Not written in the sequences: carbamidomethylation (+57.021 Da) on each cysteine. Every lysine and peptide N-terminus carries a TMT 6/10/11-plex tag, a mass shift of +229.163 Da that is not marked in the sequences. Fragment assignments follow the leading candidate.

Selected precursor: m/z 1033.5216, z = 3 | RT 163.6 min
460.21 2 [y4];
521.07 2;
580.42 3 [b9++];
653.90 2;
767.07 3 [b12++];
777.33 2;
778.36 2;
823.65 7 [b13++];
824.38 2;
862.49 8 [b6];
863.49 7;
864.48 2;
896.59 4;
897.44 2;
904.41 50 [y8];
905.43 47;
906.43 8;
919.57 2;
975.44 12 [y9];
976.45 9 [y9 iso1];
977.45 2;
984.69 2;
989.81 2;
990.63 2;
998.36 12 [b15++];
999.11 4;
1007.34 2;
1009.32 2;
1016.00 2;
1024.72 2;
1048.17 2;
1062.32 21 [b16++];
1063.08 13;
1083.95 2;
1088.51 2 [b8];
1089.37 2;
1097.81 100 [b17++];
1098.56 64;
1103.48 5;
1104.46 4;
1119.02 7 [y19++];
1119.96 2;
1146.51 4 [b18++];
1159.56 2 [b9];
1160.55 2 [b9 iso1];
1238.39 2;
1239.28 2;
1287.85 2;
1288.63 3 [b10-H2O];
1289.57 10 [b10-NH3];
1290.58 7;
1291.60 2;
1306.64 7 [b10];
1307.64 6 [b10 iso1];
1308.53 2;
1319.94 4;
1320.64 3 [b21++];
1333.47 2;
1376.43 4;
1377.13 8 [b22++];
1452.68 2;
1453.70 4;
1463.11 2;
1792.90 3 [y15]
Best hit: HVPEAVPEAFPELYWQ[Deamidated]APPSYLGDR, 0.80 / none of these, 0.20
Precursor neutral mass: 3097.543 Da

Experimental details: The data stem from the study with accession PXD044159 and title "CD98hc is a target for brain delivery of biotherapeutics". Material from Homo sapiens was analysed. The digestion used trypsin. Instrument used: Orbitrap Fusion. Fragmentation used: CID. Fragment m/z values are accurate only to about 0.5.